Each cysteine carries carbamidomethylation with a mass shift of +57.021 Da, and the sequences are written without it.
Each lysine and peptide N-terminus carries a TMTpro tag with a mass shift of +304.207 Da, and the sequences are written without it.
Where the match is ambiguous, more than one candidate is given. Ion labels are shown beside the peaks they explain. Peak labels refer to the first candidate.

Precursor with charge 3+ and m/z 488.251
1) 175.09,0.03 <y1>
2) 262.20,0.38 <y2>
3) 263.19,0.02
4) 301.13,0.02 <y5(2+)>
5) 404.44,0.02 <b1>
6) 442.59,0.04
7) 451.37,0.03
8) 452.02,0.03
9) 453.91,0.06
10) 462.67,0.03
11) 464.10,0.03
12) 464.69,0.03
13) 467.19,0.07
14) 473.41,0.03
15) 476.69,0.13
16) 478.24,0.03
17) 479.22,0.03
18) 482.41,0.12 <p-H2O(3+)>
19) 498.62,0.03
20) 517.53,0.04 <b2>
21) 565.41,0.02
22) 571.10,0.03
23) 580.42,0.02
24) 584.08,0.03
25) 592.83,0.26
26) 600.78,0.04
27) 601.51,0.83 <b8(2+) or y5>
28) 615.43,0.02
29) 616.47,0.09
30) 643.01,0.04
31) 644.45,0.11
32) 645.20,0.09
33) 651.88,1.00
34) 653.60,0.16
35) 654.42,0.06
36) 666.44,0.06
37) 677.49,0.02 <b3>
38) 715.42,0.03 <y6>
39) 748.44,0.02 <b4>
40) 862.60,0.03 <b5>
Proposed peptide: VLCANHSDSR
How sure: near certain
Other contenders: none in contention
Modifications: only the fixed ones; Chemical formula: C53[13C]7H100N18[15N]2O20S; Calculated mass: 1461.7319 Da; Explained intensity: 37%; Bond coverage: 7 of 9; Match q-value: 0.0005; Protein: Beta-crystallin A2 (Cryba2, Q9JJV1)

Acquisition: In terms of species, the sample is from Mus musculus. The peptides come from proteins digested with trypsin. Setup: Orbitrap Eclipse, CID. Low-resolution MS/MS; allow 0.5 m/z on fragment masses.